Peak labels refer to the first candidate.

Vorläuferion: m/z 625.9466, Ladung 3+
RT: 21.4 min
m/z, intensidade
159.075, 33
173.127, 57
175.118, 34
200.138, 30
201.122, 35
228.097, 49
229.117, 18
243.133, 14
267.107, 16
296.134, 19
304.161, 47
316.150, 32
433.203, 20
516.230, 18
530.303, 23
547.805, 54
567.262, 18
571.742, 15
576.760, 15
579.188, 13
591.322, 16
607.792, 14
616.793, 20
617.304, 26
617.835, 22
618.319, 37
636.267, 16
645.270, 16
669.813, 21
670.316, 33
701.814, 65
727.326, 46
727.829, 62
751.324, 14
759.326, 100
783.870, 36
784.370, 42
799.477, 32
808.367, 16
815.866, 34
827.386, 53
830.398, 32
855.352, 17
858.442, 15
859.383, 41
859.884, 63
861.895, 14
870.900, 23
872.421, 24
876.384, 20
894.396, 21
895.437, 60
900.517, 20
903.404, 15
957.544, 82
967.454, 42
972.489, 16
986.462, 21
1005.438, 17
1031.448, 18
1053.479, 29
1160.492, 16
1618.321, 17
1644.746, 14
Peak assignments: [(175.118, "y1 +R"), (304.161, "y2 +E"), (433.203, "y3 +E"), (618.319, "y4 +K[+57.0215]"), (894.396, "y6 +M[+15.9949]E"), (1031.448, "y7 +H"), (516.230, "y7++"), (1160.492, "y8 +E"), (645.270, "y9++ +E"), (701.814, "y10++ +L"), (759.326, "y11++ +D"), (815.866, "y12++ +L"), (859.383, "y13++ +S"), (159.075, "b2 +AS"), (830.398, "y6-CH4SO"), (876.384, "y6-H2O"), (967.454, "y7-CH4SO"), (571.742, "y8-H2O++"), (636.267, "y9-H2O++"), (669.813, "y10-CH4SO++"), (727.326, "y11-CH4SO++"), (783.870, "y12-CH4SO++"), (827.386, "y13-CH4SO++"), (228.097, "b3-H2O"), (316.150, "internal SLD"), (670.316, "y10-CH4SO++ iso1"), (727.829, "y11-CH4SO++ iso1"), (784.370, "y12-CH4SO++ iso1"), (859.884, "y13++ iso1")]
Peptide call: ASSLDLEEHM[+15.9949]EK[+57.0215]EER
P(correct): 0.90
Chemical formula: C75H122N22O32S | Precursor error: -7.3 ppm | Explained intensity: 55% | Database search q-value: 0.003 | Protein match: Hemerythrin HHE cation binding domain protein (Fjoh_4057, A5FCK3) | Precursor neutral mass: 1874.818 Da

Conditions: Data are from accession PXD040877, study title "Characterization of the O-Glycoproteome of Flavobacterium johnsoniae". Sample from Flavobacterium johnsoniae UW101. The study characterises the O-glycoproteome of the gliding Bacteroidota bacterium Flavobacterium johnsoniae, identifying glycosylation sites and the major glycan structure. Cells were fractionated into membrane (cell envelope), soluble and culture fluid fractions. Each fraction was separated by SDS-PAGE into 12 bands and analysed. Recorded for this sample: strain: UW101; material: soluble fraction; extract: SDS-PAGE gel bands, trypsin digest. Proteolytic enzyme: trypsin. Source instrument: Orbitrap Fusion Lumos.